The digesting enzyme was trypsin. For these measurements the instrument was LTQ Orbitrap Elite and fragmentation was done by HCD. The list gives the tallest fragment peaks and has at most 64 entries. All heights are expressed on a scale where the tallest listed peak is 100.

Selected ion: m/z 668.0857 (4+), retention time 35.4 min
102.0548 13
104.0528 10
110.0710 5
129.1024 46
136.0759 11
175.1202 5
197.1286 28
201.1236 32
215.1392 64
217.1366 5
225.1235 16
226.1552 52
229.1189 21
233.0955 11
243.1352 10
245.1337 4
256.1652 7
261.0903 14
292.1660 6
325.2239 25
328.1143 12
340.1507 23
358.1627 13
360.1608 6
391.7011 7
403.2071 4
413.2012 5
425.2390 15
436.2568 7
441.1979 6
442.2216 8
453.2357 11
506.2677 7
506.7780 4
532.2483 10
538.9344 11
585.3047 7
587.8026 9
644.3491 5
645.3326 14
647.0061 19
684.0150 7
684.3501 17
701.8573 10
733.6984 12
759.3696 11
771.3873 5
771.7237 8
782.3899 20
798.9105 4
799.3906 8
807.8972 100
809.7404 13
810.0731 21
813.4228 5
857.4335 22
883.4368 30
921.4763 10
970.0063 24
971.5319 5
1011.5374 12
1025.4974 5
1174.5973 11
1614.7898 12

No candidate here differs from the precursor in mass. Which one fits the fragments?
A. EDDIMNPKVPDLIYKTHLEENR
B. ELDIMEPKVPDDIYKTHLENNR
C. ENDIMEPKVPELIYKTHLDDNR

ELDIMEPKVPDDIYKTHLENNR, choice B.

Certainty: confident
Annotation: 102.0548 a1 | 104.0528 immonium M | 110.0710 immonium H | 136.0759 immonium Y | 175.1202 y1 | 197.1286 internal-VP | 201.1236 internal-LD-CO | 215.1392 a2 | 217.1366 internal-IM-CO | 225.1235 b2-H2O | 226.1552 internal-PK | 229.1189 internal-LD | 233.0955 internal-ME-CO | 243.1352 b2 | 245.1337 internal-IM | 261.0903 internal-ME | 292.1660 internal-YK | 325.2239 internal-PKV | 328.1143 internal-PDD | 340.1507 b3-H2O | 358.1627 b3 | 360.1608 internal-DIM | 391.7011 y6++ | 403.2071 y3 | 441.1979 internal-PDDI | 442.2216 y7++ | 453.2357 b4-H2O | 506.2677 y8++ | 532.2483 y4 | 538.9344 y13+++ | 587.8026 y9++ | 644.3491 y10++ | 645.3326 y5 | 647.0061 y16+++ | 701.8573 y11++ | 733.6984 y18+++ | 759.3696 y12++ | 771.3873 y19+++ | 771.7237 y19+++ iso1 | 782.3899 y6 | 799.3906 y13-NH3++ | 807.8972 y13++ | 809.7404 y20+++ | 810.0731 y20+++ iso1 | 857.4335 y14++ | 883.4368 y7 | 921.4763 y15++ | 970.0063 y16++ | 1011.5374 y8 | 1174.5973 y9 | 1614.7898 y13